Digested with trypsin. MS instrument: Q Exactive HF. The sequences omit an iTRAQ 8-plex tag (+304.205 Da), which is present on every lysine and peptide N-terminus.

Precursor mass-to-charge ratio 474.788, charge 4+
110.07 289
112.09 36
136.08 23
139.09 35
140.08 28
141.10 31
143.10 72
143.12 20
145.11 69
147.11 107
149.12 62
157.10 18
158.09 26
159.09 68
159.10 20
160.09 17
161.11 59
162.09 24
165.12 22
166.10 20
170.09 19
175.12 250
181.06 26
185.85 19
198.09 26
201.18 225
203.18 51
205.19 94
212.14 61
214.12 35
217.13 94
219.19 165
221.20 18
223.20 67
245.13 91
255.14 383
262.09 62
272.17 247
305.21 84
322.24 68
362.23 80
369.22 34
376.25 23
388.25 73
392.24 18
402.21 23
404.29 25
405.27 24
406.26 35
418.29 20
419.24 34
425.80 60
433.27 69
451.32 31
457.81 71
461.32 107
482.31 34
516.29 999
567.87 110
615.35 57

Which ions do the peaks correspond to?
175.12 y1+ +R; 272.17 y2+ +P; 419.24 y3+ +F; 516.29 y4+ +P; 615.35 y5+ +V; 425.80 b2++ +KL; 461.32 b3++ +A; 567.87 b5++ +VN; 158.09 y1-NH3+; 255.14 y2-NH3+; 402.21 y3-NH3+; 214.12 internal VN; 217.13 internal PF-CO; 245.13 internal PF; 262.09 internal NM(+15.99); 112.09 R-NH3 immonium; 305.21 intact tag

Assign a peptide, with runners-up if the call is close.
- KLAVNM(+15.99)VPFPR, probability 99%

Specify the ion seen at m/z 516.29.
For m/z 516.29, the assignment is y4+: the last 4 residues (PFPR), charge 1+.